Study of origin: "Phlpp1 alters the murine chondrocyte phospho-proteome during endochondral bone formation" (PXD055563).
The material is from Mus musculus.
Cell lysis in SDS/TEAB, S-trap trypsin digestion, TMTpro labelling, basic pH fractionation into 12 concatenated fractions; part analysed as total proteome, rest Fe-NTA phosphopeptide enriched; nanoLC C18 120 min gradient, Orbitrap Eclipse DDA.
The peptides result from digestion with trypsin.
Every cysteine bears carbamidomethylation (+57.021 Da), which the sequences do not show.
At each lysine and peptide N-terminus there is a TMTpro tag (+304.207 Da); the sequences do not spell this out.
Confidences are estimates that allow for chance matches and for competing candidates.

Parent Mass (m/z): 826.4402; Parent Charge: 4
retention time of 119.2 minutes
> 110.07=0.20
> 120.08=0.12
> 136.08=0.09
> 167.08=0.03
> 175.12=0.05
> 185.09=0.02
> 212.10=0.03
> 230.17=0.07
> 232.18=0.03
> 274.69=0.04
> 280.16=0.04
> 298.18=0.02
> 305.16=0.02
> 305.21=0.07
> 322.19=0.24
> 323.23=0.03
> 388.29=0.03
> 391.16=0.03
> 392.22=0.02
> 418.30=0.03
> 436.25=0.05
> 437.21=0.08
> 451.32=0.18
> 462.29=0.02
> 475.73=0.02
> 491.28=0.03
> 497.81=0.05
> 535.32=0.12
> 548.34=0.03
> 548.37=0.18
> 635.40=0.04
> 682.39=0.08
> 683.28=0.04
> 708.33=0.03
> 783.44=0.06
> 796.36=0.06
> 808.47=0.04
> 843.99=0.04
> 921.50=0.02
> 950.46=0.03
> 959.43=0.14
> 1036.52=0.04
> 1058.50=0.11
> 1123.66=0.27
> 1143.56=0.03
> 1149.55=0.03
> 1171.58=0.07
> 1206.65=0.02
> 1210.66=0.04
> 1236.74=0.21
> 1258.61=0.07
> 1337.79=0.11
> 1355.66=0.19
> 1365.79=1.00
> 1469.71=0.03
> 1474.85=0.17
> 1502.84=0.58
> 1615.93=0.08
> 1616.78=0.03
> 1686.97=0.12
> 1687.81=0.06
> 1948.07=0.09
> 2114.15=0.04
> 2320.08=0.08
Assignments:
m/z 175.12: y1 +R
m/z 322.19: y2 +F
m/z 437.21: y3 +D
m/z 683.28: y5 +MD
m/z 796.36: y6 +L
m/z 959.43: y7 +Y
m/z 1058.50: y8 +V
m/z 1171.58: y9 +L
m/z 1258.61: y10 +S
m/z 1355.66: y11 +P
m/z 1469.71: y12 +N
m/z 1616.78: y13 +F
m/z 1687.81: y14 +A
m/z 491.28: b2 +AD
m/z 462.29: b3^2+ +K
m/z 497.81: b4^2+ +A
m/z 1123.66: b5 +E
m/z 1236.74: b6 +L
m/z 1365.79: b7 +E
m/z 1502.84: b8 +H
m/z 1615.93: b9 +I
m/z 808.47: b9^2+
m/z 1686.97: b10 +A
m/z 843.99: b10^2+
m/z 1948.07: b12 +FN
m/z 305.16: y2-17
m/z 2114.15: b14-18
m/z 1337.79: a7
m/z 1474.85: a8
m/z 167.08: int PS-18
m/z 185.09: int PS
m/z 212.10: int NP
m/z 280.16: int PSL-18
m/z 298.18: int PSL
m/z 548.34: int DK
m/z 110.07: imm H
m/z 120.08: imm F
m/z 136.08: imm Y
m/z 305.21: tag ion
Candidates: {"ADKAELEHIAFNPSLVYLMDDFR": "99%"}
Mods: only the fixed ones | Formula: C138[13C]14H234N32[15N]4O43S | Monoisotopic mass: 3301.7302 Da | Backbone bonds with an ion: 20 of 22 | Protein's organism: Mus musculus | Observed mass: 3301.732 Da | Stretches of unproven order: A1-D2, M19-D20